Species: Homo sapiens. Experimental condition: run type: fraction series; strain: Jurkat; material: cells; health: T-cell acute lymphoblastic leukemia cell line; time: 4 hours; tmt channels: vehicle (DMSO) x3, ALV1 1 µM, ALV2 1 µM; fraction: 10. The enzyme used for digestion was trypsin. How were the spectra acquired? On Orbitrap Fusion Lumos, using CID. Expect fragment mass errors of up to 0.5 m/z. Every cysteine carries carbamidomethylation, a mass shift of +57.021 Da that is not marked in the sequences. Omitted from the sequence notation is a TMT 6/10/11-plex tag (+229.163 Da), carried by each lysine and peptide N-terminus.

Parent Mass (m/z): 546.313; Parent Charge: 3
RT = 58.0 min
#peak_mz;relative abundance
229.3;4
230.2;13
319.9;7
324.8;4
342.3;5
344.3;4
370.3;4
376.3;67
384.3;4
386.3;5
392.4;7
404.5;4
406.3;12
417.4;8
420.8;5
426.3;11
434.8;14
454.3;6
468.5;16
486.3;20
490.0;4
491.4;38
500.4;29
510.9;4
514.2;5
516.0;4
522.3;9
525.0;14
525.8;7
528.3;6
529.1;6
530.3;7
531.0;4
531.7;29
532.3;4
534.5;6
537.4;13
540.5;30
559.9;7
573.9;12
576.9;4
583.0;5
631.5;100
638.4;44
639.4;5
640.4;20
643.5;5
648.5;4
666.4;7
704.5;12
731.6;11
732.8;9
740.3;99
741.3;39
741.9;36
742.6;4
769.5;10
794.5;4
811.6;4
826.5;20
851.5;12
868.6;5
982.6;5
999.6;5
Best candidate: RVPTQGMFDK
Probability: 99%
Lower-ranked matches: none
Modifications: only the fixed ones; Calculated monoisotopic mass: 1635.9172 Da; Bonds covered: 9 of 9; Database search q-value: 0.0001; Protein match: Serine-rich coiled-coil domain-containing protein 2 (CCSER2, Q9H7U1); Protein's organism: Homo sapiens; Measured neutral mass: 1635.917 Da; Residues whose order the peaks leave open: none
Marked peaks:
ion	m/z
b9 2+	631.5
y1	376.3
y3	638.4
y2	491.4
prec-H2O 3+	540.5
b7 2+	500.4
y5	826.5
b6 2+	434.8
b6-NH3	851.5
b8 2+	573.9
b5 2+	406.3
y4	769.5
y7 2+	528.3
b4 2+	342.3
y3 isotope	639.4
b7	999.6
b1	386.3
b6	868.6
b5-NH3	794.5
b5	811.6
y8 2+	576.9